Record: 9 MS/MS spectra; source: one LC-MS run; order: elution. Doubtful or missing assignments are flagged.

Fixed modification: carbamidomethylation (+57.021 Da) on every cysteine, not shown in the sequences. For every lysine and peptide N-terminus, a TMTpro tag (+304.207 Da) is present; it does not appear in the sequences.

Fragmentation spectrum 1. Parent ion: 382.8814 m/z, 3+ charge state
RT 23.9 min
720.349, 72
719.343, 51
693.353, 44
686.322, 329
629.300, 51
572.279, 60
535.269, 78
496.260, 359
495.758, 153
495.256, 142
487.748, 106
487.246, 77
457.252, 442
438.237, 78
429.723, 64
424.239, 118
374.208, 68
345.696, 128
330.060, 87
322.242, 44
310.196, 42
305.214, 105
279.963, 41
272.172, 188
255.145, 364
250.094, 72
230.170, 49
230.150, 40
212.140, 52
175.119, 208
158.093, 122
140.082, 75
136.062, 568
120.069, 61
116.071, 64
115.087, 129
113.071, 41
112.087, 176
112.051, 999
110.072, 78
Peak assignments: [(175.119, "y1"), (272.172, "y2"), (457.252, "y4"), (572.279, "y5"), (629.300, "y6"), (686.322, "y7"), (345.696, "b4++"), (374.208, "b5++"), (438.237, "b6++"), (158.093, "y1-NH3"), (255.145, "y2-NH3"), (429.723, "b6-NH3++"), (112.087, "imm. R-NH3"), (305.214, "whole tag")]
Proposed sequence: RGGDGQPR (confidence 0.99)
Bonds covered: 7 of 7
Protein match: Tudor domain-containing protein 3 (TDRD3, Q9H7E2)
Residues: 627-634
Organism: Homo sapiens
Order not fixed by the main ion series: none

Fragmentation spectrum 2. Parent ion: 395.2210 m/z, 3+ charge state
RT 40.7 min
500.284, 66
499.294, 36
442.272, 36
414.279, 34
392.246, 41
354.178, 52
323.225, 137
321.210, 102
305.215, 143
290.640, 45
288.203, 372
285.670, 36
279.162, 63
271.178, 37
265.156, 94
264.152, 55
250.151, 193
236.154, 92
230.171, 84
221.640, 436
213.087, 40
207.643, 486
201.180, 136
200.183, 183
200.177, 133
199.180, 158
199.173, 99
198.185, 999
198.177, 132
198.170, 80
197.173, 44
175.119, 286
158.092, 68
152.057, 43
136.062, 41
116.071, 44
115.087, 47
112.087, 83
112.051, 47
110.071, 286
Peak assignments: [(175.119, "y1"), (288.203, "y2"), (500.284, "y4"), (442.272, "b1"), (221.640, "b1++"), (499.294, "b2"), (250.151, "b2++"), (285.670, "b3++"), (158.092, "y1-NH3"), (271.178, "y2-NH3"), (414.279, "a1"), (110.071, "imm. H"), (112.087, "imm. R-NH3"), (305.215, "whole tag")]
Proposed sequence: HGANPDLR (confidence 0.99)
Bonds covered: 6 of 7
Protein match: E3 ubiquitin-protein ligase HECTD1 (HECTD1, Q9ULT8)
Residues: 449-456
Organism: Homo sapiens
Order not fixed by the main ion series: P5-D6

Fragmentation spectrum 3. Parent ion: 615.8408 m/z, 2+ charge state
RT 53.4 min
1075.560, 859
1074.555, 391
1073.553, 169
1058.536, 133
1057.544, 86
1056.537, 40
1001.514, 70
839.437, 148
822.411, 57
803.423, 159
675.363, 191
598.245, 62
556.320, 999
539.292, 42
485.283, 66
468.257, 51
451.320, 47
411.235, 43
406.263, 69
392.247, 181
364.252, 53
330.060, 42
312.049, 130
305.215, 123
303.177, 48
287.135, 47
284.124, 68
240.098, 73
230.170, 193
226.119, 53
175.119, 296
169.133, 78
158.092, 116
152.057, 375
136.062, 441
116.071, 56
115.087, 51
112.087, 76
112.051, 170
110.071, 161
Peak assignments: [(175.119, "y1"), (485.283, "y5"), (556.320, "y6"), (839.437, "y9"), (392.247, "b1"), (675.363, "b4"), (803.423, "b6"), (158.092, "y1-NH3"), (411.235, "y4-NH3"), (468.257, "y5-NH3"), (539.292, "y6-NH3"), (822.411, "y9-NH3"), (364.252, "a1"), (226.119, "int(AGP)"), (284.124, "int(PAD)"), (112.087, "imm. R-NH3"), (305.215, "whole tag")]
Proposed sequence: SPADAGPVGR (confidence 0.99)
Bonds covered: 5 of 9
Protein match: Reelin (RELN, P78509)
Residues: 2685-2694
Organism: Homo sapiens
Order not fixed by the main ion series: P2-D4, P7-G9

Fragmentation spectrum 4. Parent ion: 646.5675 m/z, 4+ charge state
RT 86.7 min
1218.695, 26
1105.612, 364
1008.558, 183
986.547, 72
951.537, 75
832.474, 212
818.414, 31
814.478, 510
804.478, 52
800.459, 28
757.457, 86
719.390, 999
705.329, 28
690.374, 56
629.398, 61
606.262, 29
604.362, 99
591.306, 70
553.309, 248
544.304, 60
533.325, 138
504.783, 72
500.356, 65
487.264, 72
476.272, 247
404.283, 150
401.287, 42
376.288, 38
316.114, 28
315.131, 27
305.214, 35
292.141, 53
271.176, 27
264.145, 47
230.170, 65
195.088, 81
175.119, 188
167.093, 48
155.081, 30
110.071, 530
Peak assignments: [(800.459, "y4"), (591.306, "b3"), (690.374, "b4"), (110.071, "imm. H"), (305.214, "whole tag")]
Proposed sequence: DGNVVEPDMSAGFCPDHK (confidence 0.60); or something unlisted (confidence 0.40)
Apparently also in the isolation window: VEADIPGHGQEVLIR [z=3] - y1 175.119, y3 401.287, y4 500.356, b2 533.325, b3 604.362, y5 629.398, b4 719.390, y6 757.457, y7 814.478, b5 832.474, y8 951.537, b7 986.547, y9 1008.558, y10 1105.612, y11 1218.695

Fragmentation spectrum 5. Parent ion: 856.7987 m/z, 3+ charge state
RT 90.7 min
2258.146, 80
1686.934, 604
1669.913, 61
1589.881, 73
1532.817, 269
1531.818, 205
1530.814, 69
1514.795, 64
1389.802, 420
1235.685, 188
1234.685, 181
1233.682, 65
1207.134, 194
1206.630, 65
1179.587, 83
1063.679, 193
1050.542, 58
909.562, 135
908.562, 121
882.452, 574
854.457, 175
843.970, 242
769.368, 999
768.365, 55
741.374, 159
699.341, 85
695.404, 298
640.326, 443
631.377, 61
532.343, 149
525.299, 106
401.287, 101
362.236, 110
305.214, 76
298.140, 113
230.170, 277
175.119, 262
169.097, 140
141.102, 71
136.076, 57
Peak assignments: [(175.119, "y1"), (401.287, "y3"), (631.377, "y5"), (1063.679, "y6"), (532.343, "y6++"), (1389.802, "y9"), (695.404, "y9++"), (1589.881, "y11"), (1686.934, "y12"), (843.970, "y12++"), (362.236, "b1"), (525.299, "b2"), (640.326, "b3"), (769.368, "b4"), (882.452, "b5"), (1050.542, "b7"), (1179.587, "b8"), (1669.913, "y12-NH3"), (741.374, "a4"), (854.457, "a5"), (141.102, "int(PA-CO)"), (169.097, "int(PA)"), (298.140, "int(PAE)"), (136.076, "imm. Y"), (305.214, "whole tag")]
Proposed sequence: GYDEIPAEPNDKTEILR (confidence 0.99)
Bonds covered: 12 of 16
Protein match: Titin (TTN, Q8WZ42)
Residues: 12268-12284
Organism: Homo sapiens
Order not fixed by the main ion series: P9-D11, T13-E14

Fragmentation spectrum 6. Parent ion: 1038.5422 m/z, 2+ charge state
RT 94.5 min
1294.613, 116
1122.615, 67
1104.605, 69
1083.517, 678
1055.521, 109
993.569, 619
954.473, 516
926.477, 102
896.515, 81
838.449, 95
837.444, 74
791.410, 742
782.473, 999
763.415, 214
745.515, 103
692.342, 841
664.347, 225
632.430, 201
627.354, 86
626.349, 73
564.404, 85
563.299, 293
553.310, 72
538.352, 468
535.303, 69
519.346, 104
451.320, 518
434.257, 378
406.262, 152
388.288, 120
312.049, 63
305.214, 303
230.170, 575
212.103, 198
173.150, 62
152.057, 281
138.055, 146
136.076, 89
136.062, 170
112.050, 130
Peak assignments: [(451.320, "y1"), (538.352, "y2"), (782.473, "y4"), (896.515, "y5"), (993.569, "y6"), (1122.615, "y7"), (434.257, "b1"), (563.299, "b2"), (692.342, "b3"), (791.410, "b4"), (954.473, "b5"), (1083.517, "b6"), (1294.613, "b8"), (1104.605, "y7-H2O"), (406.262, "a1"), (535.303, "a2"), (664.347, "a3"), (763.415, "a4"), (926.477, "a5"), (1055.521, "a6"), (212.103, "int(PN)"), (136.076, "imm. Y"), (305.214, "whole tag")]
Proposed sequence: EEEVYEPNPFSK (confidence 0.99)
Bonds covered: 10 of 11
Protein match: Muscular LMNA-interacting protein (MLIP, Q5VWP3)
Residues: 883-894
Organism: Homo sapiens
Order not fixed by the main ion series: P9-F10

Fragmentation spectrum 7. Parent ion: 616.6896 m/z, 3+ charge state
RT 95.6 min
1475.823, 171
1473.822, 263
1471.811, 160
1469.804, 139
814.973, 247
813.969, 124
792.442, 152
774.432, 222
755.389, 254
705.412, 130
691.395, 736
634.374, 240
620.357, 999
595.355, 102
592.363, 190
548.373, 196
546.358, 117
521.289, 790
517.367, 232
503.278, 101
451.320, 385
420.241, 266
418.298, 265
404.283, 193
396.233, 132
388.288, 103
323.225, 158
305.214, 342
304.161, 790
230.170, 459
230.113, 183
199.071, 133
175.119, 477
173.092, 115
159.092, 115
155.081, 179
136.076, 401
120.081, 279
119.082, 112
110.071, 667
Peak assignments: [(175.119, "y1"), (304.161, "y2"), (595.355, "precursor-CH4SO+++"), (120.081, "imm. F"), (305.214, "whole tag")]
Proposed sequence: M[Oxidation]LATLFKDER (confidence 0.60); or something unlisted (confidence 0.40)

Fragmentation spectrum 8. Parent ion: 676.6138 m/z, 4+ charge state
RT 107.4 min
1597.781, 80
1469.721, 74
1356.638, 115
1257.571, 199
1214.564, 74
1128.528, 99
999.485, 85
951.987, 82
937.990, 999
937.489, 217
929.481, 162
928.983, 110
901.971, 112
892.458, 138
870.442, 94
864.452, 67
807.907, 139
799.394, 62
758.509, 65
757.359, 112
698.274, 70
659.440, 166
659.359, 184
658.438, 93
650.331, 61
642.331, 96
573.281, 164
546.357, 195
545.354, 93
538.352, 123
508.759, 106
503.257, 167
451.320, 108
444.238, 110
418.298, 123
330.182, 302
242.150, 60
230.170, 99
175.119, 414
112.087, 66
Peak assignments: [(451.320, "y1"), (538.352, "y2"), (650.331, "b3"), (892.458, "b5")]
Proposed sequence: ESELELPVPGAGGDGADPGLSK (confidence 0.60); or something unlisted (confidence 0.40)

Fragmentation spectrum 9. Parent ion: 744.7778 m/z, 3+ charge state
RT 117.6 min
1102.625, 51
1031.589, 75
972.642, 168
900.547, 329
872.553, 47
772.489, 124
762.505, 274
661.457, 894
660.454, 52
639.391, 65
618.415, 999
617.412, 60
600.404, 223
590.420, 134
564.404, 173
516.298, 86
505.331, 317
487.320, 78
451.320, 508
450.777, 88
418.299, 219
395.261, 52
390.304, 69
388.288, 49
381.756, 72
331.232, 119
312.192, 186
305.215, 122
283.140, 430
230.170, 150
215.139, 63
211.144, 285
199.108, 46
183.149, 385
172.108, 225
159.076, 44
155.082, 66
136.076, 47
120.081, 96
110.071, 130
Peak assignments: [(451.320, "y1"), (564.404, "y2"), (661.457, "y3"), (331.232, "y3++"), (762.505, "y4"), (381.756, "y4++"), (972.642, "y6"), (418.299, "b1"), (505.331, "b2"), (618.415, "b3"), (772.489, "b5"), (900.547, "b6"), (1031.589, "b7"), (1102.625, "b8"), (487.320, "b2-H2O"), (600.404, "b3-H2O"), (390.304, "a1"), (590.420, "a3"), (872.553, "a6"), (155.082, "int(PG)"), (159.076, "int(GT)"), (183.149, "int(LP-CO)"), (199.108, "int(TP)"), (211.144, "int(LP)"), (215.139, "int(IT)"), (283.140, "int(PGQ)"), (312.192, "int(TPI)"), (305.215, "whole tag")]
Proposed sequence: ISLPGQMAGTPITPLK (confidence 0.99)
Bonds covered: 12 of 15
Protein match: Golgi reassembly-stacking protein 2 (GORASP2, Q9H8Y8)
Residues: 213-228
Organism: Homo sapiens
Order not fixed by the main ion series: P4-G5, G9-T10, P11-I12

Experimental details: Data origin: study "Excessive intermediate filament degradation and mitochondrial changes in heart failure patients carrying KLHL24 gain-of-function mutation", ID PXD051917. The sample was sourced from Homo sapiens. Protease for the digest: trypsin. Spectra were acquired by HCD fragmentation; the instrument was Orbitrap Exploris 480.